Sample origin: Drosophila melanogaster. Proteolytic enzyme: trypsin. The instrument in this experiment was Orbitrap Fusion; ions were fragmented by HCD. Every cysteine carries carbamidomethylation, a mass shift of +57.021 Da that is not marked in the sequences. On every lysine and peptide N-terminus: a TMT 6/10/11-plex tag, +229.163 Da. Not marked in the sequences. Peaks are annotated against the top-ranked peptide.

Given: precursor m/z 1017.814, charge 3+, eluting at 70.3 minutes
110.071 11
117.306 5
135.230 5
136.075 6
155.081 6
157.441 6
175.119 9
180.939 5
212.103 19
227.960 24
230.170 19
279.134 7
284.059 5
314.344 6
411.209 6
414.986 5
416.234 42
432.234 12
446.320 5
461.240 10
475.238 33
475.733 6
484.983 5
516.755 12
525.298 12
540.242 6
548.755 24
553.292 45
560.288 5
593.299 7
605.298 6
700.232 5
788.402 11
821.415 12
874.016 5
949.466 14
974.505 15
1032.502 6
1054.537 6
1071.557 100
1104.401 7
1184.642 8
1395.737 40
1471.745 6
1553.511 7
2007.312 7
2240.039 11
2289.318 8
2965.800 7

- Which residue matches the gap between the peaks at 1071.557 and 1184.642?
  Gap: 113.085 | Match: leucine or isoleucine (L/I) | Residue mass: 113.084

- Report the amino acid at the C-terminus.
  Arginine (R)

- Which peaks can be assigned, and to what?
  110.071 (imm H) | 155.081 (internal-PG) | 175.119 (y1) | 212.103 (internal-PN) | 230.170 (tag ion) | 411.209 (b6++) | 416.234 (b2) | 432.234 (y3) | 475.238 (b7++) | 525.298 (a3) | 540.242 (b8-NH3++) | 548.755 (b8++) | 553.292 (b3) | 605.298 (b9++) | 788.402 (y6) | 821.415 (b6) | 949.466 (b7) | 974.505 (y8) | 1032.502 (b8-CH4SO) | 1054.537 (y9-NH3) | 1071.557 (y9) | 1184.642 (y10) | 1395.737 (y12)

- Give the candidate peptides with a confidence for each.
    ADHPGNQM(ox)IGCDDPNLPSVNLEAWR (99%)